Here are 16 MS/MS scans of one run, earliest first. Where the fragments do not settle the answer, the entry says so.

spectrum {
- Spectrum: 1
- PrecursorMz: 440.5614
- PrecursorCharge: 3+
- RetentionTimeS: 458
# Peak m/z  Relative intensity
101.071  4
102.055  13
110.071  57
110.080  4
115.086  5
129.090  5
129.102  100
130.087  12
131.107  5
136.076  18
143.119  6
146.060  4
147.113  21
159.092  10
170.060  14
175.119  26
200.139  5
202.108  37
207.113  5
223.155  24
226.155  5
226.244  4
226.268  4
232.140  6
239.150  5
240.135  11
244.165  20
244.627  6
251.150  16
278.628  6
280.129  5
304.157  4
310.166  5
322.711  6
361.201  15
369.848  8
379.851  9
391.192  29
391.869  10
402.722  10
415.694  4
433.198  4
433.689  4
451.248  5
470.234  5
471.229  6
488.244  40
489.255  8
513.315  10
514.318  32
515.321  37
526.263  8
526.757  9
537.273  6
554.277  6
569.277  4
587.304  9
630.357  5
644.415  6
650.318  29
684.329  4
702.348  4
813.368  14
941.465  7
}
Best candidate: HIQKED(-18.01)VPSER, probability 0.50; or HIQKE(-18.01)DVPSER, probability 0.40
Precursor neutral mass: 1318.662 Da
Peak identities, assuming the first:
101.071 Q immonium
102.055 E immonium
110.071 H immonium
175.119 y1
223.155 a2
244.627 y4++
251.150 b2
304.157 y2
310.166 b5-NH3++
361.201 b3-H2O
391.192 y3
470.234 y4-H2O
471.229 y8++
488.244 y4
526.263 y9-H2O++
526.757 y9-NH3++
587.304 y5
684.329 y6
813.368 y7
941.465 y8

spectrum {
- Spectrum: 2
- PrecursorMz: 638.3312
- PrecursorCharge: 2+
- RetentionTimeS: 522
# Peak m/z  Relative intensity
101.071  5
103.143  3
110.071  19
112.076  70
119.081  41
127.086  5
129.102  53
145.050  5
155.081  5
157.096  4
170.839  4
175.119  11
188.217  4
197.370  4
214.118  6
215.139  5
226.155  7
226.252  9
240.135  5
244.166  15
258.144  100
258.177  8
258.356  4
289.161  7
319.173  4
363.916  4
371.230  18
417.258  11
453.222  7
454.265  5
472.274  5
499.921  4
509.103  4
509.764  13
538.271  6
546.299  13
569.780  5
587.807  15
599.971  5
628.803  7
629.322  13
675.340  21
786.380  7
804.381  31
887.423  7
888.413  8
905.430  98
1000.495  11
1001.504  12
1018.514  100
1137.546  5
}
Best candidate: TK(+27.99)LTEEEKNR, probability 0.85; or another sequence or form, probability 0.15
Modified residues: formylation on K2
Theoretical neutral mass: 1274.6466 Da
Bonds covered: 9 of 9
Precursor neutral mass: 1274.648 Da
Peak identities:
175.119 y1
215.139 LT internal
240.135 b2-H2O
258.144 b2
289.161 y2
371.230 b3
417.258 y3
453.222 y7++
454.265 b4-H2O
472.274 b4
509.764 y8++
546.299 y4
587.807 y9++
629.322 precursor-H2O++
675.340 y5
786.380 y6-H2O
804.381 y6
887.423 y7-H2O
888.413 y7-NH3
905.430 y7
1000.495 y8-H2O
1001.504 y8-H2O M+1
1018.514 y8

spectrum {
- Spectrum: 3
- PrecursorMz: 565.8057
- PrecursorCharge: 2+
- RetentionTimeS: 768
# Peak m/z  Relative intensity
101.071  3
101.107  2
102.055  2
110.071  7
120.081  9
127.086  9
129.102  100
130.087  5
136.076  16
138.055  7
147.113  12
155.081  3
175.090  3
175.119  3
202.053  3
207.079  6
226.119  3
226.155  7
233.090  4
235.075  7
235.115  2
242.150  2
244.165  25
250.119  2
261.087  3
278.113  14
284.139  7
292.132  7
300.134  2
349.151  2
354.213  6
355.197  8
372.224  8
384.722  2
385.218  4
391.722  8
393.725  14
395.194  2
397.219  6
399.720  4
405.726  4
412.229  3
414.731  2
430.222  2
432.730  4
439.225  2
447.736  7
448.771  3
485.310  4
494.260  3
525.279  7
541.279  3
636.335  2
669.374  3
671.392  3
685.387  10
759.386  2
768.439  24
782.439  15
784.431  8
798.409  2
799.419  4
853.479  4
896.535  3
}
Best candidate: AM(+31.99)KPWIQPK, probability 0.90
Modified residues: dioxidation on M2
Theoretical neutral mass: 1129.5954 Da
Bonds covered: 7 of 8
Precursor neutral mass: 1129.597 Da
Peak identities:
101.071 Q immonium
101.107 K immonium
129.102 y1-H2O
130.087 y1-NH3
147.113 y1
207.079 a2
226.155 y2-H2O
235.075 b2
244.165 y2
354.213 y3-H2O
355.197 y3-NH3
372.224 y3
384.722 y6++
448.771 y7++
485.310 y4
525.279 PWIQ internal
671.392 y5
759.386 b6
768.439 y6
896.535 y7

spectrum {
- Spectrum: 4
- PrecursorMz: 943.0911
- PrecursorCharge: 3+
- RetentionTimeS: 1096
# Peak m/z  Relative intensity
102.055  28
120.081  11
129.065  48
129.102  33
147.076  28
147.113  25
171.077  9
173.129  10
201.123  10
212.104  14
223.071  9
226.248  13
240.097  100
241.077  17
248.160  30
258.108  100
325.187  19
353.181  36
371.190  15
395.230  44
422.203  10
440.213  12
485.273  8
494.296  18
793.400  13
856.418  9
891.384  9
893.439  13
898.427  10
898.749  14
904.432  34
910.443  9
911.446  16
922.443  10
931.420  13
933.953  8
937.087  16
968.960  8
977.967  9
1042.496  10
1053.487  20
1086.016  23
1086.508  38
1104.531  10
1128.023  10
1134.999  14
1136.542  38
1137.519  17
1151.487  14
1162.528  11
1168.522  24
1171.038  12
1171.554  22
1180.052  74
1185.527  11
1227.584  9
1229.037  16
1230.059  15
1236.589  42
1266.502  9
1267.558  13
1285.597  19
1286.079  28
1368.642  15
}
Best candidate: EQLSTSEENSKKTVDMES(+79.97)TEVFTK, probability 0.75; or EQLSTSEENSKKTVDMEST(+79.97)EVFTK, probability 0.25
Precursor neutral mass: 2826.251 Da
Peak identities, assuming the first:
102.055 a1
120.081 F immonium
129.102 y1-H2O
147.113 y1
173.129 LS-CO internal
201.123 LS internal
240.097 b2-H2O
248.160 y2
258.108 b2
353.181 b3-H2O
371.190 b3
395.230 y3
440.213 b4-H2O
494.296 y4
793.400 y7-H3PO4
856.418 y15-H3PO4++
891.384 y7
904.432 b16++
910.443 precursor-H3PO4+++
922.443 y8-H3PO4
937.087 precursor-H2O+++
968.960 b17++
977.967 y17-H3PO4++
1042.496 y18-H3PO4++
1053.487 y9-H3PO4
1086.016 y19-H3PO4++
1134.999 y19++
1136.542 y20-H3PO4++
1151.487 y9
1168.522 y10-H3PO4
1180.052 y21-H3PO4++
1185.527 y20++
1229.037 y21++
1236.589 y22-H3PO4++
1266.502 y10
1285.597 y22++
1368.642 y12-H3PO4

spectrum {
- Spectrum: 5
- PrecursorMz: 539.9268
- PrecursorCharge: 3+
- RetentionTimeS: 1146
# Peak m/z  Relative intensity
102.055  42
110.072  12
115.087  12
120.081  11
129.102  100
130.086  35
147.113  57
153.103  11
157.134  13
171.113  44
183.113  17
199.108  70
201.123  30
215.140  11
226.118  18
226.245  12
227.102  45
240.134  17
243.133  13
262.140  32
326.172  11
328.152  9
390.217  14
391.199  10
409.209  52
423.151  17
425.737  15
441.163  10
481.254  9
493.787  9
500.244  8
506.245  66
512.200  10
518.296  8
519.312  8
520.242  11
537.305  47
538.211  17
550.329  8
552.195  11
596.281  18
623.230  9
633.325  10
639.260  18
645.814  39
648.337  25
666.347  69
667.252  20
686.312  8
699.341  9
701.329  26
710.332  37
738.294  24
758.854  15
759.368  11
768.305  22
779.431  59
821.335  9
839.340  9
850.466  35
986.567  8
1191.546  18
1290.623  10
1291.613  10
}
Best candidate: TPEVDDE(-18.01)ALEKFDK, probability 0.60; or TPEVD(-18.01)DEALEKFDK, probability 0.15; or TPEVDD(-18.01)EALEKFDK, probability 0.15
Precursor neutral mass: 1616.759 Da
Peak identities, assuming the first:
102.055 E immonium
120.081 F immonium
129.102 y1-H2O
130.086 y1-NH3
147.113 y1
171.113 a2
199.108 b2
215.140 LE-CO internal
227.102 PE internal
243.133 LE internal
262.140 y2
326.172 PEV internal
328.152 b3
390.217 y6++
391.199 y3-H2O
409.209 y3
425.737 y7++
441.163 VDDE(-18.01) internal
481.254 y8++
506.245 y13+++
518.296 LEKF internal
520.242 EKFD internal
537.305 y4
596.281 y10++
639.260 b6-H2O
645.814 y11++
648.337 y5-H2O
666.347 y5
701.329 y12-H2O++
710.332 y12++
768.305 b7
779.431 y6
821.335 b8-H2O
839.340 b8
850.466 y7
1191.546 y10
1290.623 y11

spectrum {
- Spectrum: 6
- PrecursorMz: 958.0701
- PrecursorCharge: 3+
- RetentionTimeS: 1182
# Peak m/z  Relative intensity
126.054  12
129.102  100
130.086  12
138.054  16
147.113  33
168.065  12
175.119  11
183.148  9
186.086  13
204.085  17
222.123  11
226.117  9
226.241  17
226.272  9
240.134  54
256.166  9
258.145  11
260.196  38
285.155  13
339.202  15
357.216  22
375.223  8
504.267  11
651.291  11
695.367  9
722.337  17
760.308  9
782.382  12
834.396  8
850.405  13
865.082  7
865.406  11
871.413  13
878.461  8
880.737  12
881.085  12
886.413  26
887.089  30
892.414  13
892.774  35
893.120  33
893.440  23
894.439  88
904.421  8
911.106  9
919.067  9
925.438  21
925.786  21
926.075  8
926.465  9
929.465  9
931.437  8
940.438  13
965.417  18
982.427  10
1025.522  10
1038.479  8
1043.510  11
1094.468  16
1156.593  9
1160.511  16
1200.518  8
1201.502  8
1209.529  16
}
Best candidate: EKVNELS(+79.97)KDIGS(+79.97)ESTEDQAM(+15.99)EDIK as its M+1 isotope, probability 0.30; or EKVNELS(+79.97)KDIGSES(+79.97)TEDQAM(+15.99)EDIK as its M+1 isotope, probability 0.25; or EKVNELSKDIGS(+79.97)ES(+79.97)TEDQAM(+15.99)EDIK as its M+1 isotope, probability 0.20; or EKVNELSKDIGSES(+79.97)T(+79.97)EDQAM(+15.99)EDIK as its M+1 isotope, probability 0.05; or another sequence or form, probability 0.20
Precursor neutral mass: 2871.188 Da (M+1 peak)
Peak identities, assuming the first:
129.102 y1-H2O
130.086 y1-NH3
147.113 y1
240.134 b2-H2O
258.145 b2
260.196 y2
339.202 b3-H2O
357.216 b3
375.223 y3
504.267 y4
695.367 b6-H2O
722.337 y6
850.405 y7
965.417 y8
1025.522 b9-H3PO4
1094.468 y9

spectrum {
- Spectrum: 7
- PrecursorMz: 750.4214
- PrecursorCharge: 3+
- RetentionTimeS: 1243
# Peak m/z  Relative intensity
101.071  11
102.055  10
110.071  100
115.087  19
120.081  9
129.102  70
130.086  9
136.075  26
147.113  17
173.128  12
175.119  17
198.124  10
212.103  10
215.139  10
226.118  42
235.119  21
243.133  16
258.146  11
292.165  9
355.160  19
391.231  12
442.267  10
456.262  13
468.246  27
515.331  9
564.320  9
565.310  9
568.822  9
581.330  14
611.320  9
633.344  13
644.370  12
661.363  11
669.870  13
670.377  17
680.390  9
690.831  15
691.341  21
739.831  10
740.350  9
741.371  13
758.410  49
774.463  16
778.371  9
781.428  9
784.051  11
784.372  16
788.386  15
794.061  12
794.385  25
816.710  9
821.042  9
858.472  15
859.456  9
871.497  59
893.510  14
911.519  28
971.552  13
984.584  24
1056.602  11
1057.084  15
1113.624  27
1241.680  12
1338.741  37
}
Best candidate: none found
Precursor neutral mass: 2248.242 Da

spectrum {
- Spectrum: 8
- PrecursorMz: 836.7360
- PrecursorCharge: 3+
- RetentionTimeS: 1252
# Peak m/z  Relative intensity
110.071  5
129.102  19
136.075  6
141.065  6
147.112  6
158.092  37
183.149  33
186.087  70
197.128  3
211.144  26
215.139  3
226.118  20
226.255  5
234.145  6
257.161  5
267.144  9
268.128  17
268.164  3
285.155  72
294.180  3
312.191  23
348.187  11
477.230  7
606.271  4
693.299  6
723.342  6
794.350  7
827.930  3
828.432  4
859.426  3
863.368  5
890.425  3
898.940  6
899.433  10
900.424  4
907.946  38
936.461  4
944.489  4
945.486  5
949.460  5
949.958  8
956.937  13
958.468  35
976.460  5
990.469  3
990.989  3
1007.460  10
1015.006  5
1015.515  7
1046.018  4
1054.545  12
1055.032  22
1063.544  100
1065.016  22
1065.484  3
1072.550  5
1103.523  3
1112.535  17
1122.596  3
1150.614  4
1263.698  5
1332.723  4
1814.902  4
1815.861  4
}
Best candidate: NAVPITPTLNREQLS(+79.97)TSEENSK, probability 0.95
Modified residues: phosphorylation on S15
Theoretical neutral mass: 2507.1905 Da
Bonds covered: 11 of 21
Precursor neutral mass: 2507.186 Da
Peak identities:
129.102 y1-H2O
147.112 y1
158.092 a2
183.149 PI-CO internal
186.087 b2
197.128 VP internal
211.144 PI internal
215.139 IT internal
234.145 y2
257.161 a3
267.144 b3-H2O
268.128 b3-NH3
268.164 AVP internal
285.155 b3
294.180 PIT-H2O internal
312.191 PIT internal
348.187 y3
477.230 y4
606.271 y5
693.299 y6
794.350 y7
859.426 y15-H3PO4++
863.368 y8-H3PO4
907.946 y16-H3PO4++
956.937 y16++
958.468 y17-H3PO4++
976.460 y9-H3PO4
1007.460 y17++
1015.006 y18-H3PO4++
1015.515 y18-H3PO4++ M+1
1063.544 y19-H3PO4++
1103.523 y19-H2O++
1112.535 y19++

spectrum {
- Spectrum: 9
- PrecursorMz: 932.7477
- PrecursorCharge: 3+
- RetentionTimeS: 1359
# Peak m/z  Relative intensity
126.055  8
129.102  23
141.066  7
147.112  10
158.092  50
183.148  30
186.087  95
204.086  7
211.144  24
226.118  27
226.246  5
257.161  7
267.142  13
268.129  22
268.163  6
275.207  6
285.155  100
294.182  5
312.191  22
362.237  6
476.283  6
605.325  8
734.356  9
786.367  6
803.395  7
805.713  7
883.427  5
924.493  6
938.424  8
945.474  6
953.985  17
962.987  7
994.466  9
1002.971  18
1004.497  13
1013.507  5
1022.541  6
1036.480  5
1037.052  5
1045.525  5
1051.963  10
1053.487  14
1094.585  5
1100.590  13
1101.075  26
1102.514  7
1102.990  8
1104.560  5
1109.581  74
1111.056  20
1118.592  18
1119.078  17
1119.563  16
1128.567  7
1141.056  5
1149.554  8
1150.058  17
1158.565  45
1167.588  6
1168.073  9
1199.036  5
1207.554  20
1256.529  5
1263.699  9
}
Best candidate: NAVPITPTLNREQLS(+79.97)T(+79.97)S(+79.97)EENSKK, probability 0.30; or NAVPITPT(+79.97)LNREQLS(+79.97)TS(+79.97)EENSKK, probability 0.10; or NAVPIT(+79.97)PT(+79.97)LNREQLSTS(+79.97)EENSKK, probability 0.10; or NAVPIT(+79.97)PTLNREQLS(+79.97)TS(+79.97)EENSKK, probability 0.10; or another sequence or form, probability 0.40
Precursor neutral mass: 2795.221 Da
Peak identities, assuming the first:
129.102 y1-H2O
147.112 y1
158.092 a2
186.087 b2
257.161 a3
267.142 b3-H2O
268.129 b3-NH3
268.163 AVP internal
275.207 y2
285.155 b3
294.182 PIT-H2O internal
312.191 PIT internal
362.237 y3
476.283 y4
605.325 y5
734.356 y6
803.395 y7-H3PO4
1051.963 y17-H3PO4++
1207.554 y20-H3PO4++
1256.529 y20++

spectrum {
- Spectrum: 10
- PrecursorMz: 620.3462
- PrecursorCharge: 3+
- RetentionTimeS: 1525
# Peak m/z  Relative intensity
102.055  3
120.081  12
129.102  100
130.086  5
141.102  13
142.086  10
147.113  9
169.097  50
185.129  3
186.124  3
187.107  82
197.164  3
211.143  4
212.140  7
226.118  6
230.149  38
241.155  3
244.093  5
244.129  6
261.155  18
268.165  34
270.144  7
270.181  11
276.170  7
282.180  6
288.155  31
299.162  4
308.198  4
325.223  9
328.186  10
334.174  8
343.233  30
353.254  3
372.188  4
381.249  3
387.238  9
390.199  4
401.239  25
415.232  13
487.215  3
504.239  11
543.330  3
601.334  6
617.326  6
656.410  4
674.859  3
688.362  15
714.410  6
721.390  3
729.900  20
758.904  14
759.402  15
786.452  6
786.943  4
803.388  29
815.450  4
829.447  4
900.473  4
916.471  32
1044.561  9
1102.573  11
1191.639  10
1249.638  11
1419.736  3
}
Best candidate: no peptide assigned
Precursor neutral mass: 1858.017 Da

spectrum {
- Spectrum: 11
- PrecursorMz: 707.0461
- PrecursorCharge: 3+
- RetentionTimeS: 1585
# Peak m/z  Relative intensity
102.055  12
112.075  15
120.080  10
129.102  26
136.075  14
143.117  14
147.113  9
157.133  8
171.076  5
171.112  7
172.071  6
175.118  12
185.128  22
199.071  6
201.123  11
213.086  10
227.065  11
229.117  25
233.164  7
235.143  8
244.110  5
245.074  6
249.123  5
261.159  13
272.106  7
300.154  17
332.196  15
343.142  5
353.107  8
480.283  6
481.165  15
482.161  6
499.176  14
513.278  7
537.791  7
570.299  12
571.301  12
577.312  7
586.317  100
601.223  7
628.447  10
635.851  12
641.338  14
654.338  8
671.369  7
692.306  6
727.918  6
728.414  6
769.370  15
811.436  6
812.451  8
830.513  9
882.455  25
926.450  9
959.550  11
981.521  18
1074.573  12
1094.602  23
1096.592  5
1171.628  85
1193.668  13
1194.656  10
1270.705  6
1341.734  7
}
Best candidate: IDALNENK(+27.99)VLVLDTDYKK, probability 0.85; or another sequence or form, probability 0.15
Modified residues: formylation on K8
Theoretical neutral mass: 2118.1209 Da
Bonds covered: 9 of 17
Precursor neutral mass: 2118.116 Da
Peak identities:
102.055 E immonium
129.102 y1-H2O
136.075 Y immonium
147.113 y1
201.123 a2
229.117 b2
300.154 b3
654.338 y5
769.370 y6
882.455 y7
926.450 b8
981.521 y8
1094.602 y9
1193.668 y10

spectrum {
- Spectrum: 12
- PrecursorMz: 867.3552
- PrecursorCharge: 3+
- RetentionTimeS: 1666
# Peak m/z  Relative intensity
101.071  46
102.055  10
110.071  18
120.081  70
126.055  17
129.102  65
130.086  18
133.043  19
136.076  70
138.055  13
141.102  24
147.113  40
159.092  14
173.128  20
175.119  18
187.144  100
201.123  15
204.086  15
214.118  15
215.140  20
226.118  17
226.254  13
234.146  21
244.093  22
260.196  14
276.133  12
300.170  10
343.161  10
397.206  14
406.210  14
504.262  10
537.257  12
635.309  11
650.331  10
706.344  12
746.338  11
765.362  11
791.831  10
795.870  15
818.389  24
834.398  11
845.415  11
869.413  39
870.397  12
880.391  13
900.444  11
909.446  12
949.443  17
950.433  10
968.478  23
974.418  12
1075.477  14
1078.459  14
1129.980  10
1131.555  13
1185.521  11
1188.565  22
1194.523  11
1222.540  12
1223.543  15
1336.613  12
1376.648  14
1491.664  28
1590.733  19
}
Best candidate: VNELS(+79.97)KDIGS(+79.97)ESTEDQAMEDIK as its M+2 isotope, probability 0.30; or VNELS(+79.97)KDIGSES(+79.97)TEDQAMEDIK as its M+2 isotope, probability 0.30; or VNELSKDIGS(+79.97)ES(+79.97)TEDQAMEDIK as its M+2 isotope, probability 0.15; or VNELS(+79.97)KDIGSEST(+79.97)EDQAMEDIK as its M+2 isotope, probability 0.05; or another sequence or form, probability 0.20
Precursor neutral mass: 2599.044 Da (M+2 peak)
Peak identities, assuming the first:
101.071 Q immonium
102.055 E immonium
129.102 y1-H2O
130.086 y1-NH3
147.113 y1
214.118 b2
260.196 y2
343.161 b3
504.262 y4
635.309 y5
706.344 y6
834.398 y7
949.443 y8
1078.459 y9

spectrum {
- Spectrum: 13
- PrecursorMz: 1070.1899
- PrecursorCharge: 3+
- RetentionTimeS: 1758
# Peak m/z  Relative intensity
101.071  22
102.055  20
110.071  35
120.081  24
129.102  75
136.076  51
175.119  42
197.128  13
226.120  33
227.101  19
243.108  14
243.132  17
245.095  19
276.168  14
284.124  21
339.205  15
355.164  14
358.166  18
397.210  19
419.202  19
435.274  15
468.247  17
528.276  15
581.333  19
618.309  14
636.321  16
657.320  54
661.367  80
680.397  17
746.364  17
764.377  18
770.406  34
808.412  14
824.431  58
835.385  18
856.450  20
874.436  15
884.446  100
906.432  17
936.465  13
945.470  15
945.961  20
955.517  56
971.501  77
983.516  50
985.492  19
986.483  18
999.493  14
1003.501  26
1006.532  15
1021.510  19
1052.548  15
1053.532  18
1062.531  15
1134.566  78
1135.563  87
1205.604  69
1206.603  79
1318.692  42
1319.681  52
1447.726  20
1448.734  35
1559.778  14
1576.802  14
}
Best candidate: EGIHAQQKEPMIGVN(+0.98)QELAYFYPELFR, probability 0.45; or EGIHAQQKEPMIGVNQ(+0.98)ELAYFYPELFR, probability 0.25; or EGIHAQQKEPMIGVNQELAYFYPELFR as its M+1 isotope, probability 0.10; or another sequence or form, probability 0.20
Precursor neutral mass: 3207.548 Da
Peak identities, assuming the first:
101.071 Q immonium
102.055 a1
110.071 H immonium
120.081 F immonium
136.076 Y immonium
175.119 y1
227.101 EP internal
419.202 b4-H2O
435.274 y3
618.309 b6-H2O
636.321 b6
661.367 y5
746.364 b7-H2O
764.377 b7
808.412 b15-H2O++
824.431 y6
945.961 b17++
971.501 y7
1003.501 b9-H2O
1021.510 b9
1134.566 y8
1135.563 y8 M+1
1205.604 y9
1206.603 y9 M+1
1318.692 y10
1447.726 y11
1448.734 y11 M+1

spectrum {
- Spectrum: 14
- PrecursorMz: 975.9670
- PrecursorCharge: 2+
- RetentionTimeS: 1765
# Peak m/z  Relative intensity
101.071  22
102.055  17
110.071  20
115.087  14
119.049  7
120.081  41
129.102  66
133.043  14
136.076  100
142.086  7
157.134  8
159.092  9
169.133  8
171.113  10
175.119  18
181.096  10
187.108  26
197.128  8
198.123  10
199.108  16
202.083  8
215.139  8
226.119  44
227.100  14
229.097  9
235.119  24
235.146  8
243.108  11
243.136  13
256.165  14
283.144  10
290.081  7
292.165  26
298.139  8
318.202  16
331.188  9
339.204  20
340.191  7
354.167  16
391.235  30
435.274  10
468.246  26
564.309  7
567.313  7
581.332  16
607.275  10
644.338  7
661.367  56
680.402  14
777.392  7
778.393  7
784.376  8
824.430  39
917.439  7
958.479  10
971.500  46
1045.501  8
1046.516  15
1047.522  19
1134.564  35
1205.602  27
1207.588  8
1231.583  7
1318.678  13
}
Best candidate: ALC(+57.02)SEKLDQWLC(+57.02)EK(+58.01)L, probability 0.40; or another sequence or form, probability 0.60
Precursor neutral mass: 1949.919 Da
Peak identities:
101.071 Q immonium
102.055 E immonium
133.043 C(cam) immonium
157.134 a2
159.092 W immonium
318.202 y2
607.275 y4
917.439 b8
1045.501 b9
1231.583 b10

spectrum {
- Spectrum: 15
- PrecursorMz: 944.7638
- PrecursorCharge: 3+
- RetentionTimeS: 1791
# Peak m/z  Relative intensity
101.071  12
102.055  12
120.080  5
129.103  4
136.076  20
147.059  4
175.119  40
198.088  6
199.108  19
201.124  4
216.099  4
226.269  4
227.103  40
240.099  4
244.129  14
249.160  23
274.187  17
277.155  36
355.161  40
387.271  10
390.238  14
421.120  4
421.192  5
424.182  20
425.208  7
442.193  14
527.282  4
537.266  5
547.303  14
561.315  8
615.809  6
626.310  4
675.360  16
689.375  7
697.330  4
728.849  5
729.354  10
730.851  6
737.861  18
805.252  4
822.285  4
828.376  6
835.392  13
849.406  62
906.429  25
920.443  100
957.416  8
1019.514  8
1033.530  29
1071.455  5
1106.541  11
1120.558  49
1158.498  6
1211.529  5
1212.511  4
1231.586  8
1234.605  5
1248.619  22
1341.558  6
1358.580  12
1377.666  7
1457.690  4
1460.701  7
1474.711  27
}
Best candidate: YLLFC(+57.02)MENSAEPEQSLAC(+57.02)QC(+71.04)LVR, probability 0.90
Modified residues: carbamidomethylation on C5, carbamidomethylation on C18 and propionamide on C20
Theoretical neutral mass: 2831.2751 Da
Bonds covered: 19 of 22
Precursor neutral mass: 2831.270 Da
Peak identities:
101.071 Q immonium
102.055 E immonium
120.080 F immonium
136.076 Y immonium
175.119 y1
198.088 QS-H2O internal
199.108 EP-CO internal
201.124 SL internal
216.099 QS internal
227.103 EP internal
249.160 a2
274.187 y2
277.155 b2
355.161 PEQ internal
387.271 y3
390.238 b3
421.120 C(+57.02)ME internal
421.192 LFC(+57.02) internal
425.208 y6++
442.193 PEQS internal
561.315 y4
615.809 y10-H2O++
626.310 PEQSLA internal
689.375 y5
697.330 b5
728.849 y12-H2O++
729.354 y12-NH3++
737.861 y12++
828.376 b6
849.406 y6
920.443 y7
957.416 b7
1033.530 y8
1071.455 b8
1120.558 y9
1158.498 b9
1211.529 b10-H2O
1212.511 b10-NH3
1231.586 y10-NH3
1248.619 y10
1341.558 b11-NH3
1358.580 b11
1377.666 y11
1457.690 y12-NH3
1474.711 y12

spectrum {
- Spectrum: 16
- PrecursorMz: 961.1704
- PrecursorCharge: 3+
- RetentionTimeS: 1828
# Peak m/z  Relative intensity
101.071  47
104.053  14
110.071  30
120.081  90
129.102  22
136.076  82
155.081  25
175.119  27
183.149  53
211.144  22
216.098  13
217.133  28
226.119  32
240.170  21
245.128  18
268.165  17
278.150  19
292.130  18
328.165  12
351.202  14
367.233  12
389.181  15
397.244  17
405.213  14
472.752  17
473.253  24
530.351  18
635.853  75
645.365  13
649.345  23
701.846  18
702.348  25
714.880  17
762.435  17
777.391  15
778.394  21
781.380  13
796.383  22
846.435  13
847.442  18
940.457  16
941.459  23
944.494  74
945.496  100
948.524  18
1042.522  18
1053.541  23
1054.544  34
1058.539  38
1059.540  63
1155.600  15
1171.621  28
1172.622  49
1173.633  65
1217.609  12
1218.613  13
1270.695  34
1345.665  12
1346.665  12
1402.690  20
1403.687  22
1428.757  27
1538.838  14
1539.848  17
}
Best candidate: FPQYLQYLYQGPIVLNPW(+15.99)DQVKR, probability 0.70; or FPQYLQYLYQGPIVLNP(+15.99)WDQVKR, probability 0.05; or another sequence or form, probability 0.25
Precursor neutral mass: 2880.489 Da
Peak identities, assuming the first:
101.071 Q immonium
120.081 F immonium
136.076 Y immonium
155.081 GP internal
175.119 y1
183.149 PI-CO internal
211.144 PI internal
217.133 a2
226.119 PQ internal
245.128 b2
268.165 GPI internal
292.130 QY internal
367.233 GPIV internal
389.181 PQY internal
405.213 QYL internal
472.752 y7++
635.853 y10++
645.365 y5
777.391 b6
847.442 y6
940.457 b7
944.494 y7
1053.541 b8
1058.539 y8
1171.621 y9
1173.633 y19++
1270.695 y10

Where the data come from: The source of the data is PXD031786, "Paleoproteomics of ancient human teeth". The sample is from Homo sapiens. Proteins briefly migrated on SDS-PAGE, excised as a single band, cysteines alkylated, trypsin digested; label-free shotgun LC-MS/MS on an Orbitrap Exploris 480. Recorded for this sample: material: ancient tooth. Proteins were cut into peptides with trypsin. Tandem mass spectra were obtained on Orbitrap Exploris 480.